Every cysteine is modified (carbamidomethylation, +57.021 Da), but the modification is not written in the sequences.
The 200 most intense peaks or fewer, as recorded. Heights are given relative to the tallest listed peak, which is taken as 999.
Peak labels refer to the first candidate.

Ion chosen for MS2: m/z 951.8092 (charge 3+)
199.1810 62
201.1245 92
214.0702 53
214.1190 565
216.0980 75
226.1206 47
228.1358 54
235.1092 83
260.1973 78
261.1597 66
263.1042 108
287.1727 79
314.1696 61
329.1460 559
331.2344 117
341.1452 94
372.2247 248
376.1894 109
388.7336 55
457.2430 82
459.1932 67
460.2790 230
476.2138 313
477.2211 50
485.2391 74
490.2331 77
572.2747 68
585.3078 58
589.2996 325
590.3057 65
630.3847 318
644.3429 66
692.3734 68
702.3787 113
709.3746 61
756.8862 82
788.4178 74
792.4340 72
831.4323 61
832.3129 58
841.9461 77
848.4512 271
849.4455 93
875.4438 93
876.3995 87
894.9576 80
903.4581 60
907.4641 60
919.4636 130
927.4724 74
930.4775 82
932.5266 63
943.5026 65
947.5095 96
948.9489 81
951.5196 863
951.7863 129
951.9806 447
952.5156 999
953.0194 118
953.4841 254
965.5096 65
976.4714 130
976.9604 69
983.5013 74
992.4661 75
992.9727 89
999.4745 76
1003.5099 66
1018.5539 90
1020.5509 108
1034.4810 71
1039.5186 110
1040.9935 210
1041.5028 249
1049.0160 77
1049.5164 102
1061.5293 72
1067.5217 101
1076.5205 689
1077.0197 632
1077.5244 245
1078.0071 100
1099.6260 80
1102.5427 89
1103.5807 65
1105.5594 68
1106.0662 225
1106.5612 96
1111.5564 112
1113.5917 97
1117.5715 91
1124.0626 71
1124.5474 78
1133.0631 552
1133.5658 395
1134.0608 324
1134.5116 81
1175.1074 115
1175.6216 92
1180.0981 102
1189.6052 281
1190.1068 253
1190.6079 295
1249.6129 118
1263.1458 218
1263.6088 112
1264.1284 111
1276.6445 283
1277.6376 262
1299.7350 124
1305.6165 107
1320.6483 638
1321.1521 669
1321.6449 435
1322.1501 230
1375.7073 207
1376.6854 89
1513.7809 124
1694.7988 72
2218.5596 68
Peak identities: 214.1190: b2; 235.1092: internal DF-28; 260.1973: y2; 261.1597: internal FL; 263.1042: internal DF; 314.1696: internal IAE; 329.1460: b3; 331.2344: y3; 376.1894: internal DFL; 459.1932: b4-17; 460.2790: y4; 476.2138: b4; 477.2211: b4 iso1; 572.2747: b5-17; 589.2996: b5; 590.3057: b5 iso1; 630.3847: y6; 702.3787: b6; 756.8862: y13^2; 831.4323: y7-17; 848.4512: y7; 894.9576: y15^2; 930.4775: y8-17; 947.5095: y8; 976.4714: y16^2; 1018.5539: y9; 1040.9935: y17^2; 1041.5028: y17^2 iso1; 1067.5217: y18-18^2; 1076.5205: y18^2; 1077.0197: y18^2 iso1; 1077.5244: y18^2 iso2; 1124.0626: y19-18^2; 1124.5474: y19-17^2; 1133.0631: y19^2; 1133.5658: y19^2 iso1; 1134.0608: y19^2 iso2; 1189.6052: y20^2; 1190.1068: y20^2 iso1; 1190.6079: y20^2 iso2; 1263.1458: y21^2; 1276.6445: y11; 1277.6376: y11 iso1; 1320.6483: y22^2; 1321.1521: y22^2 iso1; 1321.6449: y22^2 iso2; 1322.1501: y22^2 iso3; 1375.7073: y12
Potential peptides: {"NVDFLIAEYFEHVEEAVW[Dioxidation]AVEALK": "90%"}
Calculated mass: 2852.3909 Da | Intensity explained: 57% | Cleavages seen: 18 of 23 | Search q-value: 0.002 | Organism: Mus musculus | Measured neutral mass: 2852.406 Da | Order not fixed by the main ion series: N1-V2, F10-E11, A19-V20, L23-K24

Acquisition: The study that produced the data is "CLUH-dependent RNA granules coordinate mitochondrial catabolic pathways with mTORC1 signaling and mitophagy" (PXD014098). Organism: Mus musculus. Sample details: material: primary hepatocytes; genotype: liver-specific Cluh knockout. Protease used: trypsin. The measurements used Q Exactive as the mass spectrometer and HCD for fragmentation.